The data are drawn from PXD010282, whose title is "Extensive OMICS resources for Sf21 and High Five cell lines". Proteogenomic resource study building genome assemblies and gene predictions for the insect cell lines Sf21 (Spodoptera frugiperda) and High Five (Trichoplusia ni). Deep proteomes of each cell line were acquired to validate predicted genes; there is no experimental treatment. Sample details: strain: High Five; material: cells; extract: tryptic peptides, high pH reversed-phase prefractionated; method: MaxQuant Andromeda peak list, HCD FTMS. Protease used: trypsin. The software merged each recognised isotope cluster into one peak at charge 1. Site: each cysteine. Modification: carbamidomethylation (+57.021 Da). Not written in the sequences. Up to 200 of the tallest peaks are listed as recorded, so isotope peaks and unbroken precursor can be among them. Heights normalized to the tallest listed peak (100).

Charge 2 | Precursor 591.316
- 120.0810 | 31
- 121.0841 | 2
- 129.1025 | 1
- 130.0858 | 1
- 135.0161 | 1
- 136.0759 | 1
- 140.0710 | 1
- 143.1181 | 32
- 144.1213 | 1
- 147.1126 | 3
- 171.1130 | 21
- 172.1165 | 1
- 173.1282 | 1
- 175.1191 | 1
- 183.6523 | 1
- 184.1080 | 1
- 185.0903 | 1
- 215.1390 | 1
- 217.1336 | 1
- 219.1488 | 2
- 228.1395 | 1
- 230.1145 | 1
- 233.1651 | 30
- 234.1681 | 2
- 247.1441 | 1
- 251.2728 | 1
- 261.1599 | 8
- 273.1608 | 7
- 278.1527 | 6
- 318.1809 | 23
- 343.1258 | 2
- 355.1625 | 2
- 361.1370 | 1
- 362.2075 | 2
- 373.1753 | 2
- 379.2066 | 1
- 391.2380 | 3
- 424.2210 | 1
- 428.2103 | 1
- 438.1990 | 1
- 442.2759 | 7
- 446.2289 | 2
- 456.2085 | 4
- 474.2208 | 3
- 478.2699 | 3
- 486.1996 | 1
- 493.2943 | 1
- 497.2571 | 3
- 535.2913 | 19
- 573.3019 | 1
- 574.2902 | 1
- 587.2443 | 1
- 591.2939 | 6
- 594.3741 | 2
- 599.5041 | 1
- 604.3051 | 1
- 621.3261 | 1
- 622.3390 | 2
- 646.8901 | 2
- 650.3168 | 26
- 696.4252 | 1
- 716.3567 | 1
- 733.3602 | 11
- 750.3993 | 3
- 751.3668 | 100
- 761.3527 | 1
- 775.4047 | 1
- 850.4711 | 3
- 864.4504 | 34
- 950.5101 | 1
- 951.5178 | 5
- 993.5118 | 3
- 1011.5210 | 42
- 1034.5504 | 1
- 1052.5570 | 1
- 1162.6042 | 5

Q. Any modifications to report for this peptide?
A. Yes, it has deamidation on N6.

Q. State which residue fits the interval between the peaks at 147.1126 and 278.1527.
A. The gap equals 131.0401 and corresponds to methionine (M), which has a residue mass of 131.0405.

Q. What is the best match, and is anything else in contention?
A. AVFITN[+0.9840]GSIMK
Confidence in the match: 99%
Not ruled out: none found

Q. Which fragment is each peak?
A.
m/z 751.3668: y7
m/z 1011.5210: y9
m/z 864.4504: y8
m/z 143.1181: a2
m/z 120.0810: Imm-F
m/z 233.1651: int FI-CO
m/z 650.3168: y6
m/z 318.1809: b3
m/z 171.1130: b2
m/z 535.2913: y5
m/z 733.3602: y7-H2O
m/z 261.1599: int FI
m/z 278.1527: y2
m/z 391.2380: y3
m/z 478.2699: y4
m/z 497.2571: y9-H2O 2+
m/z 147.1126: y1
m/z 993.5118: y9-H2O
m/z 234.1681: int FI-CO isotope
m/z 373.1753: int N[+0.9840]GSI
m/z 362.2075: int FIT
m/z 121.0841: Imm-F isotope
m/z 219.1488: int VF-CO
m/z 247.1441: int VF
m/z 129.1025: y1-H2O
m/z 215.1390: int IT
m/z 361.1370: int TN[+0.9840]GS
m/z 144.1213: a2 isotope
m/z 172.1165: b2 isotope
m/z 130.0858: y1-NH3

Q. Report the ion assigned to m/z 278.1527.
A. The peak at m/z 278.1527 belongs to y2, i.e. the last 2 residues (MK), charge 1+.

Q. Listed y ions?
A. y1, y2, y3, y4, y5, y6, y7, y8 and y9.

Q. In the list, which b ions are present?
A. b2 and b3.

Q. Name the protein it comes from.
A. Rab proteins geranylgeranyltransferase component A (LOC118263436, A0A9R0EGD4, Spodoptera frugiperda), residues 355 to 365; the same sequence is also encoded elsewhere (other genes: 2).